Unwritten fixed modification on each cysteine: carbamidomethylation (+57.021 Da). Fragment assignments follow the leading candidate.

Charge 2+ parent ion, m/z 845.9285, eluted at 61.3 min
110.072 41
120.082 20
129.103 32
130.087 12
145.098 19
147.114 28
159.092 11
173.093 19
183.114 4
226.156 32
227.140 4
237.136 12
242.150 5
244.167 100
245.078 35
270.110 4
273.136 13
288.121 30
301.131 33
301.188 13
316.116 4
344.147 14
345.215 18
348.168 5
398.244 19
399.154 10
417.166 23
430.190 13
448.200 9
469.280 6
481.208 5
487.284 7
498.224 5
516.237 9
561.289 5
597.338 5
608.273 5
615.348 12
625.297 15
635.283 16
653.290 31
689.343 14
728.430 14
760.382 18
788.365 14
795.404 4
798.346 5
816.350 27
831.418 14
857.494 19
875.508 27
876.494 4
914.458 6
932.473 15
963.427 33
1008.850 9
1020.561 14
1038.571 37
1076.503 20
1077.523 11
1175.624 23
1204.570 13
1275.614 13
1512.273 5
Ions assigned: immonium H 110.072; immonium F 120.082; y1-H2O 129.103; y1-NH3 130.087; a2 145.098; y1 147.114; b2 173.093; y2-H2O 226.156; y2-NH3 227.140; internal-VH 237.136; internal-LQ 242.150; y2 244.167; internal-DE 245.078; b3-H2O 270.110; internal-HY-CO 273.136; b3 288.121; internal-HY 301.131; internal-ADE 316.116; internal-DEV 344.147; y3 345.215; y4-H2O 398.244; b4-H2O 399.154; b4 417.166; internal-HYF 448.200; y5-H2O 469.280; internal-DEVH 481.208; y5 487.284; b5-H2O 498.224; b5 516.237; internal-HYFL 561.289; y6-H2O 597.338; y6 615.348; a6 625.297; b6-H2O 635.283; b6 653.290; y7 728.430; a7 788.365; y14++ 795.404; b7-H2O 798.346; b7 816.350; y8-H2O 857.494; y8 875.508; b8 963.427; y9-H2O 1020.561; y9 1038.571; b9 1076.503; y10 1175.624; b10 1204.570; b11 1275.614
Putative IDs: {"TADEVHYFLQAATPK": 0.99}
Modified residues: none
Elemental formula: C77H115N19O24
Error: +3.7 ppm
Bond coverage: 14 of 14
Protein: Pleckstrin (PLEK, P08567)
Location: 319-333
Species: Homo sapiens
Measured neutral mass: 1689.842 Da
Stretches of unproven order: none

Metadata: Organism: Homo sapiens. Fragmentation was done with HCD.